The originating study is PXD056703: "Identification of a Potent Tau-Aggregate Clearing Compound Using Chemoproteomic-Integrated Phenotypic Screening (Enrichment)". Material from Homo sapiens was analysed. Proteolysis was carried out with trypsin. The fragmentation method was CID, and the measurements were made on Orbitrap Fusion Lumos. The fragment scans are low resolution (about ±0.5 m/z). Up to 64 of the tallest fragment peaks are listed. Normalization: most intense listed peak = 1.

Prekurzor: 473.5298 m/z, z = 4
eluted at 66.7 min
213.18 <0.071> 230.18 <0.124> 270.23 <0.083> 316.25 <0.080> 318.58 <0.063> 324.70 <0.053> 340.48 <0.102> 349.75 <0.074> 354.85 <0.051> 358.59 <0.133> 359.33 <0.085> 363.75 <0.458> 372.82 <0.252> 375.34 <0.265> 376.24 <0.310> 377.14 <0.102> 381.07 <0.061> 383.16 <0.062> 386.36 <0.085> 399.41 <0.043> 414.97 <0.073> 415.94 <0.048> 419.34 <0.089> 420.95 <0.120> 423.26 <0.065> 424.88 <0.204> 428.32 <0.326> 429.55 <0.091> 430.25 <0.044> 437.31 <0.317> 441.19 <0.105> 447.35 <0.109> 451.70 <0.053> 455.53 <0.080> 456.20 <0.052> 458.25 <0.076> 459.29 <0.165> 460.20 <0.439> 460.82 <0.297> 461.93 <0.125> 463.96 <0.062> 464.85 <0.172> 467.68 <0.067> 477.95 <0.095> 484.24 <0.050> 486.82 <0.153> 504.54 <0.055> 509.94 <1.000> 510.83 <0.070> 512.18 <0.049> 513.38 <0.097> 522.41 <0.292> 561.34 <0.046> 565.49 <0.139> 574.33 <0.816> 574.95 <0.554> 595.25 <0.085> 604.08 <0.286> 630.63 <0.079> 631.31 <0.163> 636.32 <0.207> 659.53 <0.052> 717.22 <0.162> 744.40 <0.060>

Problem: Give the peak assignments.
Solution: 636.32 (y5), 375.34 (y6^2+), 424.88 (y7^2+), 460.20 (y8^2+), 509.94 (y9^2+), 340.48 (y9^3+), 659.53 (y12^2+), 717.22 (y13^2+), 459.29 (b2), 230.18 (b2^2+), 631.31 (b4), 316.25 (b4^2+), 744.40 (b5), 372.82 (b5^2+), 437.31 (b6^2+), 486.82 (b7^2+), 522.41 (b8^2+), 441.19 (b2-18), 513.38 (b8-18^2+), 270.23 (y2-18 or y4^2+), 574.33 (b3 or y10^2+)

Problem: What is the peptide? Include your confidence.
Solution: {"TK(tmt)DGLEVAVLPHNIR": 0.99}

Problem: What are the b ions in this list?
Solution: b2, b4, b5, b6, b7 and b8.